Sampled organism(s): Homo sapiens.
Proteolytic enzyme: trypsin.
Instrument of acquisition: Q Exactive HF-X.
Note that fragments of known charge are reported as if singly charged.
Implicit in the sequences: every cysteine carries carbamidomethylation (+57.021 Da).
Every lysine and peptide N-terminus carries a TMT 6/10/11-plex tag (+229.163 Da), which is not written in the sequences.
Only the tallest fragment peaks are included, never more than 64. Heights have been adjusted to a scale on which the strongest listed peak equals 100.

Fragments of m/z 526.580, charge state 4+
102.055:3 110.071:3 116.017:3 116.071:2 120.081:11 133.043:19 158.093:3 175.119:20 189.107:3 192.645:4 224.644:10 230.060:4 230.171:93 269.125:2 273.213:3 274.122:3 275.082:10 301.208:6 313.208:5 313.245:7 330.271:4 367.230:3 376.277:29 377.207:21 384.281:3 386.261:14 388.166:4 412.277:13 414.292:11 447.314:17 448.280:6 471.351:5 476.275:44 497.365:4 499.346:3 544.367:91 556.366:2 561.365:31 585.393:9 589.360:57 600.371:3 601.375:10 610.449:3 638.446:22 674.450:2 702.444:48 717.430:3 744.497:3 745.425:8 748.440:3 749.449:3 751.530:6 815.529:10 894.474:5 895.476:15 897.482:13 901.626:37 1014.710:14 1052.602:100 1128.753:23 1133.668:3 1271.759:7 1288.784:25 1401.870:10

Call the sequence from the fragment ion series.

The precursor's neutral mass is 2102.291 Da, given m/z 526.580 and charge 4+.

y series, read from the C-terminus, beginning at water plus a proton (19.018):
y1 376.277: +357.259 = K(+229.16)
y2 447.314: +71.037 = A
y3 544.367: +97.053 = P
y4 901.626: +357.259 = K(+229.16)
y5 1014.710: +113.084 = L/I
y6 1128.753: +114.043 = N
y7 1288.784: +160.031 = C(+57.02)
y8 1401.870: +113.086 = L/I
Subtracting the last y ion from MH+: 701.43 = tentatively D + K(+229.16), after taking off the terminal +229.16, order unknown

Starting from a proton (1.007), the b series reads from the N-terminus:
b1 377.207: +376.200 = M(+15.99) with the terminal +229.16
b2 476.275: +99.068 = V
b3 589.360: +113.085 = L/I
b4 702.444: +113.084 = L/I
b5 815.529: +113.085 = L/I

Matched to M(ox)VILLCNLKPAK, 2102.293 Da calc. The ladders do not distinguish L from I.

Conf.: 0.99
What each peak is: y1 = 376.277; y2 = 447.314; y3 = 544.367; y4 = 901.626; y5 = 1014.710; y6 = 1128.753; y7 = 1288.784; y8 = 1401.870; b1 = 377.207; b2 = 476.275; b3 = 589.360; b4 = 702.444; b5 = 815.529; y5-NH3++ = 499.346; y6-NH3++ = 556.366; y7-NH3 = 1271.759; b2-CH4SO = 412.277; b4-CH4SO = 638.446; b5-CH4SO = 751.530; a2 = 448.280; a3 = 561.365; a4 = 674.450; int LC = 274.122; int CN = 275.082; int LCN = 388.166; int LK = 471.351; int NLK = 585.393; int CNLK = 745.425; imm(C(cam)) = 133.043; whole tag = 230.171